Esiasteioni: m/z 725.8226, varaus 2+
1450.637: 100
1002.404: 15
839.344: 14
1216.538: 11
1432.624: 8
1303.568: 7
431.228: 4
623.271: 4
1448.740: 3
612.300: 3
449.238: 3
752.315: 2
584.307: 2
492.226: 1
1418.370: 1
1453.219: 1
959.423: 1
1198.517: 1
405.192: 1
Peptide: FSK[hydroxyisobutyryl]YSEMSEEK (high, 90%)
Mods: hydroxyisobutyrylation on K3
Theoretical neutral mass: 1449.6334 Da
Protein: U2 snRNP-associated SURP motif-containing protein (U2surp, Q6NV83)
Neutral mass: 1449.631 Da
Peak assignments: y3 405.192; b3-H2O 431.228; b3 449.238; y4 492.226; a4 584.307; b4 612.300; y5 623.271; y6 752.315; y7 839.344; b7 959.423; y8 1002.404; y9-H2O 1198.517; y9 1216.538; y10 1303.568; prec 1450.637

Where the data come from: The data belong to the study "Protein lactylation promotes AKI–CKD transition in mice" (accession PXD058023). Sample: Mus musculus. Digest: trypsin. Acquired on timsTOF Pro. Charge deconvolution was applied to those fragments whose charge was readable.